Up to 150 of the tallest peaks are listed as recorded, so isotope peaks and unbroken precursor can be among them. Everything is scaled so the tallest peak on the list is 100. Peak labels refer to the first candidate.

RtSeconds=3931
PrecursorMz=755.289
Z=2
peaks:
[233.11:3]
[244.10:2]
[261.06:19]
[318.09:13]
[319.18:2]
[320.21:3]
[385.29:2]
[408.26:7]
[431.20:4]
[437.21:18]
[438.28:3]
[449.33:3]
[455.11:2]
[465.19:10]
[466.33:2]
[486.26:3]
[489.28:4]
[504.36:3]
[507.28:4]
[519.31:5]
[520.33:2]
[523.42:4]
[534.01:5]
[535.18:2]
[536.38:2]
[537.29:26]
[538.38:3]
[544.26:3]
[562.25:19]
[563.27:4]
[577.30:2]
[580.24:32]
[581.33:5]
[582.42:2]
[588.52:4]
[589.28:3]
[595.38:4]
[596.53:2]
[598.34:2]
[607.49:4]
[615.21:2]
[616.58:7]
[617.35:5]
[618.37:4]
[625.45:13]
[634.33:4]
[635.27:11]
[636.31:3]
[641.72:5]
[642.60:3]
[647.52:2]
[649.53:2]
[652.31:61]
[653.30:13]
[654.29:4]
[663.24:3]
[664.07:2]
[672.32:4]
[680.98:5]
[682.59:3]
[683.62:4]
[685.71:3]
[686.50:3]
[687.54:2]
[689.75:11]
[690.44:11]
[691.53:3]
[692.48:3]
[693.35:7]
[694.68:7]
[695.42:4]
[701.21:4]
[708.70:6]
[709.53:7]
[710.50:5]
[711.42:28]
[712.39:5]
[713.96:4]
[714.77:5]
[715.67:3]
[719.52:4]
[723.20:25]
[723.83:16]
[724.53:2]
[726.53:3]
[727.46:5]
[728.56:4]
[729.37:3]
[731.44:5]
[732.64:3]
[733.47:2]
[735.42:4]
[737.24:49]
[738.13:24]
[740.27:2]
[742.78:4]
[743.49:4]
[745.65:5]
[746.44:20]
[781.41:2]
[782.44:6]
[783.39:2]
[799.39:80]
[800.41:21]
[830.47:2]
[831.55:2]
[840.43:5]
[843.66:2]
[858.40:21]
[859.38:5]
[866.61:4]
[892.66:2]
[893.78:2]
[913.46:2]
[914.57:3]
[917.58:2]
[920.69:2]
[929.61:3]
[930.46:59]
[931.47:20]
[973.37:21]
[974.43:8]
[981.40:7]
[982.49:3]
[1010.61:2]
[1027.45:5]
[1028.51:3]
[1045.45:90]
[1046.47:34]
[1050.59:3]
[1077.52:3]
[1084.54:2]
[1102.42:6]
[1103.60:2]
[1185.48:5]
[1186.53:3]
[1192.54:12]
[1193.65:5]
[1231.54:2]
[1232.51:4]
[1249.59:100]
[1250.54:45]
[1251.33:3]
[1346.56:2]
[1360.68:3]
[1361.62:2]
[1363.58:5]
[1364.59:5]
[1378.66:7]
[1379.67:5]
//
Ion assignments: 408.26 y3 +M(+15.99)NK | 537.29 y4 +E | 652.31 y5 +D | 799.39 y6 +F | 930.46 y7 +M | 1045.45 y8 +D | 1192.54 y9 +F | 1249.59 y10 +G | 625.45 y10²⁺ | 1378.66 y11 +E | 689.75 y11²⁺ | 318.09 b3 +MEG | 465.19 b4 +F | 580.24 b5 +D | 711.42 b6 +M | 858.40 b7 +F | 973.37 b8 +D | 1102.42 b9 +E | 1363.58 b11 +M(+15.99)N | 519.31 y4-H2O | 634.33 y5-H2O | 635.27 y5-NH3 | 781.41 y6-H2O | 1027.45 y8-H2O | 562.25 b5-H2O | 693.35 b6-H2O | 840.43 b7-H2O | 1346.56 b11-NH3 | 233.11 a2 | 437.21 a4 | 261.06 b2 or y2 | 746.44 parent-H2O²⁺ | 466.33 b4 M+1 | 538.38 y4 M+1 | 563.27 b5-H2O M+1 | 581.33 b5 M+1 | 636.31 y5-NH3 M+1 | 653.30 y5 M+1 | 712.39 b6 M+1 | 800.41 y6 M+1 | 859.38 b7 M+1 | 931.47 y7 M+1 | 974.43 b8 M+1 | 1046.47 y8 M+1 | 1103.60 b9 M+1 | 1193.65 y9 M+1 | 1250.54 y10 M+1 | 1364.59 b11 M+1 | 1379.67 y11 M+1
Assignment: MEGFDMFDEM(+15.99)NK - 99%
Mods: oxidation on M10 | Elemental formula: C63H92N14O23S3 | Share of listed intensity explained: 67% | Taxon: Clostridioides difficile | Precursor neutral mass: 1508.563 Da | Residues the ladder does not order: M10-N11

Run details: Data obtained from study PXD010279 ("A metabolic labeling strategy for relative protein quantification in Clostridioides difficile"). Origin (species): Clostridioides difficile 630. Conditions of this sample: strain: 630Δerm; material: cells; extract: cytosolic protein fraction; medium: brain heart infusion (BHI) complex medium; time: late exponential phase; internal standard: 15N-labelled cells grown on 15N-CDCM. Digestion of the proteins employed trypsin. Instrument and fragmentation method: LTQ Orbitrap Velos, CID. Low-resolution MS/MS; allow 0.5 m/z on fragment masses.